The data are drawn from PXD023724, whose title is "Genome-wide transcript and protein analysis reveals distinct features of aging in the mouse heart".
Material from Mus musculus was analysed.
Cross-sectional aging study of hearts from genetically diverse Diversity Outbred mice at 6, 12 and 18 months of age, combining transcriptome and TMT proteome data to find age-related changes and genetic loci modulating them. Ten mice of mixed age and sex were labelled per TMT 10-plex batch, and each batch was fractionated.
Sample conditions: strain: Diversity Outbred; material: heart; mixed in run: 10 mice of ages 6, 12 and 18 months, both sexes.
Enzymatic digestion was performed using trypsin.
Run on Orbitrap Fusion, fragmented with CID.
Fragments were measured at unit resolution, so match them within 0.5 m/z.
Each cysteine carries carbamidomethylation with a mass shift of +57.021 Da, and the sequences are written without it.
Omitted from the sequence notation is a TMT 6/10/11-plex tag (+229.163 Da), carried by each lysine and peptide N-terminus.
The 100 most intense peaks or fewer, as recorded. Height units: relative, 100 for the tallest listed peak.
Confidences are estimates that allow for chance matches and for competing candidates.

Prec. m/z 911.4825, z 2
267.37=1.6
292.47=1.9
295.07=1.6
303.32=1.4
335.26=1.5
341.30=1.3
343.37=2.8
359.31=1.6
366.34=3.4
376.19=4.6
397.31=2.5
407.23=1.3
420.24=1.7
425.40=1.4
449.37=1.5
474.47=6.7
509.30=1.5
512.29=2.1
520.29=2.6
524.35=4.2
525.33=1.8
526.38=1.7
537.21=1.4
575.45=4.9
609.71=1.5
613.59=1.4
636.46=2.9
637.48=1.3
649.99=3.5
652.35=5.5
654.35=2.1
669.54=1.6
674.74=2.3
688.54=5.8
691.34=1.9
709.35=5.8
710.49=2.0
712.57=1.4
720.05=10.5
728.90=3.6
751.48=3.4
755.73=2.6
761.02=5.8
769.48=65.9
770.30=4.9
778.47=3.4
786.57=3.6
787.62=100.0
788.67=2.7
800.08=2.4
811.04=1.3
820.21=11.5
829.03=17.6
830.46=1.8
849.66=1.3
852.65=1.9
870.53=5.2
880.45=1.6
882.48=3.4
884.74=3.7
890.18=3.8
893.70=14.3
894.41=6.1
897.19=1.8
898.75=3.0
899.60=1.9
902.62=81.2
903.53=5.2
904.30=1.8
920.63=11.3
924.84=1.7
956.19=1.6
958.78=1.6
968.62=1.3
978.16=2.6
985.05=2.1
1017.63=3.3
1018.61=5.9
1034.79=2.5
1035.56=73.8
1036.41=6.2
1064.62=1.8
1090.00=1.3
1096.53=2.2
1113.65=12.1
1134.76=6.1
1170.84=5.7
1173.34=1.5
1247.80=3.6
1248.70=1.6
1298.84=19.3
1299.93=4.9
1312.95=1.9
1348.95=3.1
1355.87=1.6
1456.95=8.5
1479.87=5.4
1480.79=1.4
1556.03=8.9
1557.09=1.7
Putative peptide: IMTLVDPNGQGTVTF
Estimated confidence: very high
Formula: C78[13C]4H133N18[15N]O25S
Theoretical neutral mass: 1820.9545 Da
Backbone bonds with an ion: 12 of 14
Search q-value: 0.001
Order not shown by the fragments: P7-N8, T14-F15
Peaks accounted for:
- b1, 343.37
- y3, 366.34
- b2, 474.47
- y5, 524.35
- y5+i, 525.33
- b3, 575.45
- y6, 652.35
- b4, 688.54
- b5-18, 769.48
- b5-18+i, 770.30
- b5, 787.62
- b5+i, 788.67
- b6-18, 884.74
- y9, 920.63
- y10-18, 1017.63
- y10-17, 1018.61
- y10, 1035.56
- y10+i, 1036.41
- b8, 1113.65
- y11, 1134.76
- b9, 1170.84
- y12, 1247.80
- y12+i, 1248.70
- b10, 1298.84
- b10+i, 1299.93
- y13, 1348.95
- b11, 1355.87
- b12, 1456.95
- y14, 1479.87
- y14+i, 1480.79
- b13, 1556.03
- b13+i, 1557.09